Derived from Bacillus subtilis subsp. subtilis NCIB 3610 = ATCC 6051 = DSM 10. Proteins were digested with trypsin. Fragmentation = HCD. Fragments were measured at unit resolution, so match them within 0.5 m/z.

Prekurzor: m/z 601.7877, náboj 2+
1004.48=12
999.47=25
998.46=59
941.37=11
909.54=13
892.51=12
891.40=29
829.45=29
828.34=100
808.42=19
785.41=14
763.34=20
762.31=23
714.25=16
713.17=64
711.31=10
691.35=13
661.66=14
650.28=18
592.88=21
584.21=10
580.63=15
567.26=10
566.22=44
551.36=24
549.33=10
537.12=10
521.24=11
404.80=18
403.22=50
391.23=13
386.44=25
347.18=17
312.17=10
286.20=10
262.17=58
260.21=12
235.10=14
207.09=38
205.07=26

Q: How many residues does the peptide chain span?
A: 10 residues long.

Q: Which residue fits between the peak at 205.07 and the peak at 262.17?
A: The observed gap, 57.10, agrees with the residue mass of glycine (G), 57.02.

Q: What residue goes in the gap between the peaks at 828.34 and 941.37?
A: Gap of 113.03 observed, consistent with residue mass 113.08 for leucine or isoleucine (L/I).

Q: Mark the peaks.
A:
y3 +PMR	403.22
y4 +Y	566.22
y5 +F	713.17
y6 +D	828.34
y7 +L	941.37
y8 +G	998.46
b2 +GF	205.07
b3 +G	262.17
a4	347.18
p-H2O++	592.88
y4 13C	567.26
y5 13C	714.25
y6 13C	829.45
y8 13C	999.47

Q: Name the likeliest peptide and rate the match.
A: GFGLDFYPMR [99%]

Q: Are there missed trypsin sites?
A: No.

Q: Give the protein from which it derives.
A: Stage V sporulation protein R (spoVR, P37875), residues 22 to 31.